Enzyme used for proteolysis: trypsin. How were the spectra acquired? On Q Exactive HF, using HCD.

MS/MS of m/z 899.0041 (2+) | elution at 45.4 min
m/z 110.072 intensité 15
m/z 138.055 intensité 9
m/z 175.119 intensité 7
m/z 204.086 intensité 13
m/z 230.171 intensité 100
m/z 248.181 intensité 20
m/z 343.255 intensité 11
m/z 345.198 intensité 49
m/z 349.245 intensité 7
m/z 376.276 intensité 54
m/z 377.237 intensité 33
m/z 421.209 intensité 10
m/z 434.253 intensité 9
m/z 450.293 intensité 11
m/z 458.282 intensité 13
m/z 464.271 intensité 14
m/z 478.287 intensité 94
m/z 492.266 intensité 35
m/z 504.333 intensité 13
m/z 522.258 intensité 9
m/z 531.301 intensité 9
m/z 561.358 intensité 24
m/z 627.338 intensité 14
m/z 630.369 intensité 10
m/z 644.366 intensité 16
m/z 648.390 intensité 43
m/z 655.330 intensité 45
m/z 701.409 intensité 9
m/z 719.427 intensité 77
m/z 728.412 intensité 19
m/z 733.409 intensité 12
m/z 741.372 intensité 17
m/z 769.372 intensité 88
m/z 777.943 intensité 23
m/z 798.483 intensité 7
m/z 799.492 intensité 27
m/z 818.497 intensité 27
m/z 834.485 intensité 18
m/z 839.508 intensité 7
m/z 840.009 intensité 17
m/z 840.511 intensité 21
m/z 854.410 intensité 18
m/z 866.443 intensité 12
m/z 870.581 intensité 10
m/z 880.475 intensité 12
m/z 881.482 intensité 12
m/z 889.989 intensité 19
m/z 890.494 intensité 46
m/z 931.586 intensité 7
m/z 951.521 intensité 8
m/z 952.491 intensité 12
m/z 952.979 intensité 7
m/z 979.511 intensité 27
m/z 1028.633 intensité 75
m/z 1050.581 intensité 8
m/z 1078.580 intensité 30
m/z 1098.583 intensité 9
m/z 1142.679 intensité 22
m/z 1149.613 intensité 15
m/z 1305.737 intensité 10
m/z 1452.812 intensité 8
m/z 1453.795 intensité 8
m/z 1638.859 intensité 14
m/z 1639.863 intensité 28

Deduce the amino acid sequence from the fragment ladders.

From precursor m/z 899.0041 and charge 2+, the neutral mass comes to 1795.994 Da.

y-ion series, C-terminus onward, starting at 19.018 (water plus a proton):
y1 376.276: +357.258 = K(+229.16)
y2 504.333: +128.057 = Q
y3 561.358: +57.025 = G
y4 648.390: +87.032 = S
y5 719.427: +71.037 = A
y6 818.497: +99.070 = V
y7 931.586: +113.089 = L/I
y8 1028.633: +97.047 = P
y9 1142.679: +114.046 = N
y10 1305.737: +163.058 = Y
y11 1452.812: +147.075 = F
The whole peptide (MH+) lies 344.19 above the last y ion, matching D with the terminal +229.16

For the b series, read from the N-terminus and start from a proton (1.007):
b1 345.198: +344.191 = D with the terminal +229.16
b2 492.266: +147.068 = F
b3 655.330: +163.064 = Y
b4 769.372: +114.042 = N
b6 979.511: +210.139 = a gap (could be L/I + P, in either order)
b7 1078.580: +99.069 = V
b8 1149.613: +71.033 = A

The peptide comes out as [+229.1629]-DFYNPLVASGQK[+229.1629], calculated mass 1795.987 Da. Telling L from I takes more than these masses.

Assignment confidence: 99%
Marked peaks: 376.276 is y1; 504.333 is y2; 561.358 is y3; 648.390 is y4; 719.427 is y5; 818.497 is y6; 931.586 is y7; 1028.633 is y8; 1142.679 is y9; 1305.737 is y10; 1452.812 is y11; 345.198 is b1; 492.266 is b2; 655.330 is b3; 769.372 is b4; 979.511 is b6; 1078.580 is b7; 1149.613 is b8; 701.409 is y5-18; 644.366 is y10-18^2+; 464.271 is a2; 627.338 is a3; 951.521 is a6; 1050.581 is a7; 889.989 is precursor-18^2+; 890.494 is precursor-17^2+; 230.171 is whole tag